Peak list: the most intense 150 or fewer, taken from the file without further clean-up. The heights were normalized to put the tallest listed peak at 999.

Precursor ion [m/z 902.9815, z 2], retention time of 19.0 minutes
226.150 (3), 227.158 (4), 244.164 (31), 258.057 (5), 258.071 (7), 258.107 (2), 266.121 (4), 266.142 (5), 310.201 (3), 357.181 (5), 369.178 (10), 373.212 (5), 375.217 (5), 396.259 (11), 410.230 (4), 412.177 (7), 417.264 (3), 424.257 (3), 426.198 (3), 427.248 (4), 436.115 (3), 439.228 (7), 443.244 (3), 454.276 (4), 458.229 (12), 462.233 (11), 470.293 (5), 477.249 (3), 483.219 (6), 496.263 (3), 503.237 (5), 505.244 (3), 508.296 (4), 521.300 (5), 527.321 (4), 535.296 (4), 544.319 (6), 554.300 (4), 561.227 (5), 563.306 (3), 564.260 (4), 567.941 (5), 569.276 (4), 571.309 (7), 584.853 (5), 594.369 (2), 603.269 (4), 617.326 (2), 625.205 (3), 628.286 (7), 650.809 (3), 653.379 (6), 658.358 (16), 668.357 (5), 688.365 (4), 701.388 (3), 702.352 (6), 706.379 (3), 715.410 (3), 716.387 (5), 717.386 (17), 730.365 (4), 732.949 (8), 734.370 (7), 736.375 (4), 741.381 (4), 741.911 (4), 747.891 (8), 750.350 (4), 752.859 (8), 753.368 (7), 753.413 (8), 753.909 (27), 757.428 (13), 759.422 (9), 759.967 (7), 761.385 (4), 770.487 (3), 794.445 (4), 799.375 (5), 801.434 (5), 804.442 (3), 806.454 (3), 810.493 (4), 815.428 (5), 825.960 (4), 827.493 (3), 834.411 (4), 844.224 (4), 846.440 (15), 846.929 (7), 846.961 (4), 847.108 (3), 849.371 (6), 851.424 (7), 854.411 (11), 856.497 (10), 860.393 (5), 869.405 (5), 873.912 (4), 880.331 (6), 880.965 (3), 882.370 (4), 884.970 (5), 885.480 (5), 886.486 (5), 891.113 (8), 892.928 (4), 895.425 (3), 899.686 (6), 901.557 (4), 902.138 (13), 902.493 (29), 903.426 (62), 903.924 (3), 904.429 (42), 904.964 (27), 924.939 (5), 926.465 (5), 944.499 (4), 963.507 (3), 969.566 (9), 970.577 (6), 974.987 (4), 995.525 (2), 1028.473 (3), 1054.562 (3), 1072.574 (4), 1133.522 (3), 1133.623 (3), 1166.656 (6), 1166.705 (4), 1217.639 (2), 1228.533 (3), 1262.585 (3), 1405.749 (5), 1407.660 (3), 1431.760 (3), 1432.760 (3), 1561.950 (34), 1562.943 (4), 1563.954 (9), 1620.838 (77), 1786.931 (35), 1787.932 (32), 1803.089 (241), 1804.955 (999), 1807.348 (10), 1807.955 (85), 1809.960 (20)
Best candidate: LANGLTYFIRPN(deam)AEPK
Confidence in the match: 20%
Not ruled out: LAN(deam)GLTYFIRPNAEPK 20%
Peak annotations, taking the likeliest candidate:
1804.96,precursor
1620.84,y14
244.16,y2
753.91,y13 2+
846.44,y15 2+
716.39,y12-H2O 2+
373.21,y3
1072.57,y9
1432.76,b13
1431.76,y12-H2O
1054.56,y9-H2O
1217.64,y10-H2O

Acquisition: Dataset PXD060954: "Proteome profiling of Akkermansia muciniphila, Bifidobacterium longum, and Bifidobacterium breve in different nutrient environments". Sampled organism(s): Akkermansia muciniphila ATCC BAA-835. Sample details: strain: ATCC BAA-835; treatment: monoculture; medium: BHI base medium; material: cell pellet; time: 24 h. Cleaved with trypsin. Instrument | timsTOF Pro.